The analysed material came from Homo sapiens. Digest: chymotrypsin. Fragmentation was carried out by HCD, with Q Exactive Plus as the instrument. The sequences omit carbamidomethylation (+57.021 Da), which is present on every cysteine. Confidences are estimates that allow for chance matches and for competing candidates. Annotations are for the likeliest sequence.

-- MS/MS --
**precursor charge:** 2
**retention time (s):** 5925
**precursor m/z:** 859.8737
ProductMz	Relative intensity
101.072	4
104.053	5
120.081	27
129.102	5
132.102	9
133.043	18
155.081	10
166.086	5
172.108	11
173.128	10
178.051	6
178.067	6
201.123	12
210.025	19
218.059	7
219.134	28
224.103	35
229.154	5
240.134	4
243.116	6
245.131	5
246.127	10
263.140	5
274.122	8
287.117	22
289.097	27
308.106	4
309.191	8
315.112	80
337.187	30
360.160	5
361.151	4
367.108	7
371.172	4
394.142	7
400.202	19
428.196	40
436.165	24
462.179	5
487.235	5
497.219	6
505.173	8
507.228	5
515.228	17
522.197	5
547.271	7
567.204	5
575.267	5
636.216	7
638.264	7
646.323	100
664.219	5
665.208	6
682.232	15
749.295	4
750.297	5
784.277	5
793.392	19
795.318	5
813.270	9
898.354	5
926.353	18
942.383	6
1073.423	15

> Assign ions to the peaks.
132.10 y1 | 219.13 y2 | 646.32 y6 | 793.39 y7 | 289.10 b2 | 436.17 b3 | 567.20 b4 | 682.23 b5 | 813.27 b6 | 926.35 b7 | 1073.42 b8 | 201.12 y2-H2O | 664.22 b5-H2O | 665.21 b5-NH3 | 133.04 a1 | 155.08 internal-PG | 218.06 internal-GC | 245.13 internal-ML | 246.13 internal-CI-CO | 274.12 internal-CI | 315.11 internal-PGC | 360.16 internal-DML | 361.15 internal-CIS | 394.14 internal-FMD | 428.20 internal-PGCI | 462.18 internal-FPGC | 507.23 internal-DMLF | 515.23 internal-PGCIS | 101.07 Imm-Q | 104.05 Imm-M | 120.08 Imm-F

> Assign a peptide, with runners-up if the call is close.
CQFMDMLFPGCISL
Estimated confidence: 99%
Other candidates: nothing close